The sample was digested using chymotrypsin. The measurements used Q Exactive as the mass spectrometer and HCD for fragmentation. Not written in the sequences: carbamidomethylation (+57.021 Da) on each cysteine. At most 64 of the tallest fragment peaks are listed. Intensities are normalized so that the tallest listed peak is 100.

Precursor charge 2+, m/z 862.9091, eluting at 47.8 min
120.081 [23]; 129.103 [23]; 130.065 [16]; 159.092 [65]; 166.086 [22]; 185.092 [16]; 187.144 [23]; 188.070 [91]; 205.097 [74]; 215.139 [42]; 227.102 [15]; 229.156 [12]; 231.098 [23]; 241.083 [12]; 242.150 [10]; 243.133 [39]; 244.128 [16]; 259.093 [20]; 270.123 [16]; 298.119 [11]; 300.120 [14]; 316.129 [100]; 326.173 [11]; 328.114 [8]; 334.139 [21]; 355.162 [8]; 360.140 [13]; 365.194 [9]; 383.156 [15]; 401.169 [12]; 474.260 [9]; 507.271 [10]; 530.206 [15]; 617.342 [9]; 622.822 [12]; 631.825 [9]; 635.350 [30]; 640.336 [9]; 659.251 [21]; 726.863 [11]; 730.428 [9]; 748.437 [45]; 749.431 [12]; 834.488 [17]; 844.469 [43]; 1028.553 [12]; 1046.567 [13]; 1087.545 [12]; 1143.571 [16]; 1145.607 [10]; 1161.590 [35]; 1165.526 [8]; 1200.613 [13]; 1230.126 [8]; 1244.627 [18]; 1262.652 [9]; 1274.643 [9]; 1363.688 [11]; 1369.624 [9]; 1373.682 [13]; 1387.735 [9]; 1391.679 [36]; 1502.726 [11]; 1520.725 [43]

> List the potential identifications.
ELIAAHLNPSDTEEW
Reliability: very high, 99%
Not ruled out: none

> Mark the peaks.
{"159.092": "imm(W)", "185.092": "int. PS", "205.097": "y1", "215.139": "a2", "231.098": "int. TE", "241.083": "int. EE-H2O", "243.133": "b2", "259.093": "int. EE", "300.120": "int. PSD", "316.129": "y2-H2O", "334.139": "y2", "360.140": "int. TEE", "365.194": "int. HLN", "401.169": "int. PSDT", "530.206": "int. PSDTE", "617.342": "b6-H2O", "622.822": "b12-H2O^2", "631.825": "b12^2", "635.350": "b6", "659.251": "int. PSDTEE", "730.428": "b7-H2O", "748.437": "b7", "844.469": "b8-H2O", "1028.553": "b10-H2O", "1046.567": "b10", "1143.571": "b11-H2O", "1161.590": "b11", "1244.627": "b12-H2O", "1262.652": "b12", "1363.688": "a13", "1369.624": "y12", "1373.682": "b13-H2O", "1391.679": "b13", "1502.726": "b14-H2O", "1520.725": "b14"}